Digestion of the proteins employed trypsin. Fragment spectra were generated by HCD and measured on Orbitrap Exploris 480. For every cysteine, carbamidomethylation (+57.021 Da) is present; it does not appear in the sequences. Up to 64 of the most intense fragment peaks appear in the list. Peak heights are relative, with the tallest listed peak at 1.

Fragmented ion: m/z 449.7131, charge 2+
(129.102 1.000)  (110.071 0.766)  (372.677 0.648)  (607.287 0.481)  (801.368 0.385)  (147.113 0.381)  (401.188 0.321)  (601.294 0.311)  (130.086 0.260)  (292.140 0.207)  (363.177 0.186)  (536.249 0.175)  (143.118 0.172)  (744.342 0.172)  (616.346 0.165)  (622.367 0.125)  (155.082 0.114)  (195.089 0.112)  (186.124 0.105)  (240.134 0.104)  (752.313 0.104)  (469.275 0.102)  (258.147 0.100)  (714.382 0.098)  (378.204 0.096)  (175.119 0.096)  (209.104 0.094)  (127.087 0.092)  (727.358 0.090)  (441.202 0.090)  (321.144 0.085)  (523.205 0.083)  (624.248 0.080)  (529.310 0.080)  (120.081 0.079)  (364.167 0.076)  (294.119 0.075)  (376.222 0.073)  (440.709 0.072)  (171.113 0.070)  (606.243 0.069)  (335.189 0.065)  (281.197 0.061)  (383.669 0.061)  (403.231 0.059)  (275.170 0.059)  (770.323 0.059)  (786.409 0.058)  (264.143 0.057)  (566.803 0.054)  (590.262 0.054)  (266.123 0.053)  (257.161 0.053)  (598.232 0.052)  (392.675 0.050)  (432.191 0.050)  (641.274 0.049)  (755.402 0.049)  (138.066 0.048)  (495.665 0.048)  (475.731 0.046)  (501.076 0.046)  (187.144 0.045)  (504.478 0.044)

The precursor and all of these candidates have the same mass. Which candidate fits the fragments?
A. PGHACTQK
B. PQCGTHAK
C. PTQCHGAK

Best fit: A
Match counts for b and y ions: 14 for A, 4 for B and 6 for C.

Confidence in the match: very high, 99%
Ion assignments: 147.113 is y_1, 275.170 is y_2, 376.222 is y_3, 536.249 is y_4, 607.287 is y_5, 744.342 is y_6, 372.677 is y_6^2, 801.368 is y_7, 401.188 is y_7^2, 155.082 is b_2, 292.140 is b_3, 363.177 is b_4, 523.205 is b_5, 752.313 is b_7, 129.102 is y_1-18, 130.086 is y_1-17, 257.161 is y_2-18, 258.147 is y_2-17, 590.262 is y_5-17, 364.167 is y_6-17^2, 392.675 is y_7-17^2, 606.243 is b_6-18, 127.087 is a_2, 264.143 is a_3, 440.709 is prec-18^2, 441.202 is prec-17^2, 195.089 is int. GH, 209.104 is int. HA, 266.123 is int. GHA, 110.071 is H immonium